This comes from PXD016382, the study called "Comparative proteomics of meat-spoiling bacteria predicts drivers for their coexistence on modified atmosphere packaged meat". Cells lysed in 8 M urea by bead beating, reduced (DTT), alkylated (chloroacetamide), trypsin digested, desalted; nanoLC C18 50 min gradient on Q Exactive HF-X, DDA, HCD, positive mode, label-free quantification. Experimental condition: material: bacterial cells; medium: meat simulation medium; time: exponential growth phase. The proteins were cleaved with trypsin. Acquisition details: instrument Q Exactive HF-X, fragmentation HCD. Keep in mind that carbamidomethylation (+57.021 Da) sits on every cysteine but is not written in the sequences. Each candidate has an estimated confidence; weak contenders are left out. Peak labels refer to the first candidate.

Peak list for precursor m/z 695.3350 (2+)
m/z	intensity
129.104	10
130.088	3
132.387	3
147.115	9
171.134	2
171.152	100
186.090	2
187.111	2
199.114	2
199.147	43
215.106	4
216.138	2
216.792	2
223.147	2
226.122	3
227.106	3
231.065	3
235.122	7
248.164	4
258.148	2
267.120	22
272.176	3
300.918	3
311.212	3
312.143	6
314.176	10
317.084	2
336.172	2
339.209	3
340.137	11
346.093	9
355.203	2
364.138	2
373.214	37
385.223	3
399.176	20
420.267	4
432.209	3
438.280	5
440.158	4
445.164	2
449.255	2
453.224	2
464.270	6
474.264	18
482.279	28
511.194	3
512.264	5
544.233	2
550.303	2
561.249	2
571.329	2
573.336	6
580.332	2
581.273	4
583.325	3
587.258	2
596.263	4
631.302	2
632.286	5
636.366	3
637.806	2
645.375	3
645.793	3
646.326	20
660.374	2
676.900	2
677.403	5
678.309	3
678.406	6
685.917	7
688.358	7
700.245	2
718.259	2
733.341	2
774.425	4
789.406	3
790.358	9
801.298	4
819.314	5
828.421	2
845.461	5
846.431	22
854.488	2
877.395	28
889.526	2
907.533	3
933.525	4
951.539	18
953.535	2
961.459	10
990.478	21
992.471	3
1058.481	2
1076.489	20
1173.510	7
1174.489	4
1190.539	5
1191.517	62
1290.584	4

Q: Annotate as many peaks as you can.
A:
ion	m/z
y(1) +K	147.115
y(3) +PE	373.214
y(4) +T	474.264
y(5) +V	573.336
y(6) +D	688.358
y(7) +T	789.406
y(8) +G	846.431
y(9) +D	961.459
y(10) +N[+0.9840]	1076.489
y(11) +D	1191.517
y(11)++	596.263
y(12) +V	1290.584
y(12)++	645.793
b(2) +VV	199.147
b(3) +D	314.176
b(5) +N[+0.9840]D	544.233
y(1)-H2O	129.104
y(1)-NH3	130.088
y(2)-H2O	258.148
y(3)-H2O	355.203
y(6)-NH3++	336.172
y(8)-H2O	828.421
y(10)-H2O	1058.481
y(11)-H2O	1173.510
y(11)-NH3	1174.489
y(11)-H2O++	587.258
a(2)	171.152
int(VD-CO)	187.111
int(VD)	215.106
int(PE)	227.106
int(DN[+0.9840])	231.065
int(DN[+0.9840]D)	346.093
int(VDN[+0.9840]D)	445.164

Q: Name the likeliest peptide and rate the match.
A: VVDN[+0.9840]DGTDVTPEK
Confidence: firm, 99%

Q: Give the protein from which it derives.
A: UPF0291 protein CKN69_07505 (CKN69_07505, A0A2R7ZZM5, Carnobacterium divergens), residues 54 to 66.